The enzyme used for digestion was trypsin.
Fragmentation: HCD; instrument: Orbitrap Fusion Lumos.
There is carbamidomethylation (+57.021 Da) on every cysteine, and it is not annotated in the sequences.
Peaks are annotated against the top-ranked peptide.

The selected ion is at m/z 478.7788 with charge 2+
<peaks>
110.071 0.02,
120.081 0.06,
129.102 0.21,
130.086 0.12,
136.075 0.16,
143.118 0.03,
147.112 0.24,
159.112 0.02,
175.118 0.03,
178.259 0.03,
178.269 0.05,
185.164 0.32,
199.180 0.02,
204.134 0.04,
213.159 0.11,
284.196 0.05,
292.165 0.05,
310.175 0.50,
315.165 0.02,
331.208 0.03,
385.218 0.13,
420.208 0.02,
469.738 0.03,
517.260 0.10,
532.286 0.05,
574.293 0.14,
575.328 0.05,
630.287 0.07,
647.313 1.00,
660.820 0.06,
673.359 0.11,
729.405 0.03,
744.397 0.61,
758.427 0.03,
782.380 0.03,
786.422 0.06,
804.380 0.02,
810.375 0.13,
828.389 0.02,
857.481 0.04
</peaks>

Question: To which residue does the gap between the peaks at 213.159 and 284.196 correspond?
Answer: The gap amounts to 71.037; the matching residue is alanine (A) at residue mass 71.037.

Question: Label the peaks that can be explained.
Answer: 175.118 is y1, 331.208 is y3, 574.293 is y5, 673.359 is y6, 744.397 is y7, 857.481 is y8, 213.159 is b2, 284.196 is b3, 185.164 is a2

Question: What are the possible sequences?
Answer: VIAVNEVGR
Assignment confidence: almost certain, 99%
Further peaks fit a co-eluting peptide: RLDFDYK, 2+, precursor 478.74. Ions: 147.112 is y1, 310.175 is y2, 385.218 is b3, 532.286 is b4, 647.313 is b5, 810.375 is b6